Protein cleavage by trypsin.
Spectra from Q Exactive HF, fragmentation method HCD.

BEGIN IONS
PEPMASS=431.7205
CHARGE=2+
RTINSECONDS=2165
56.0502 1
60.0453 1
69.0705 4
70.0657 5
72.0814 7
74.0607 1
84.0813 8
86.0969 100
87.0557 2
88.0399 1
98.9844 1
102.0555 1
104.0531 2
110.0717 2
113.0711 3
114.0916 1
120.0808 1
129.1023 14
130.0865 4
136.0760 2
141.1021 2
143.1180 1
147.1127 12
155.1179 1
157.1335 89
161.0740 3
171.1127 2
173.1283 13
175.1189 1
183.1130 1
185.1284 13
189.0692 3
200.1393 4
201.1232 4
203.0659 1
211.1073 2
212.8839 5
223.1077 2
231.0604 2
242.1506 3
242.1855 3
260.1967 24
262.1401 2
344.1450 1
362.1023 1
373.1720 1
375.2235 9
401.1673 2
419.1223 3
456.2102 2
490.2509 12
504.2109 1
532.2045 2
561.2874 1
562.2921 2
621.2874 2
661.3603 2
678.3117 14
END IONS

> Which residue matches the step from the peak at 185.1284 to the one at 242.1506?
The match is glycine (G): gap 57.0222, residue mass 57.0215.

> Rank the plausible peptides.
AIGMN[Deamidated]DLK (confident, 99%)

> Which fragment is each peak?
imm K-17 at 84.0813, imm L/I at 86.0969, imm D at 88.0399, imm M at 104.0531, y1-18 at 129.1023, y1-17 at 130.0865, internal-IG-28 at 143.1180, y1 at 147.1127, a2 at 157.1335, internal-GM-28 at 161.0740, internal-IG at 171.1127, b2 at 185.1284, internal-GM at 189.0692, internal-N[Deamidated]D-28 at 203.0659, internal-N[Deamidated]D at 231.0604, b3 at 242.1506, y2-18 at 242.1855, y2 at 260.1967, internal-N[Deamidated]DL at 344.1450, internal-MN[Deamidated]D at 362.1023, y3 at 375.2235, internal-GMN[Deamidated]D at 419.1223, y4 at 490.2509, y5 at 621.2874, y6 at 678.3117

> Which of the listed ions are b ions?
b2 and b3.

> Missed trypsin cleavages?
There are none.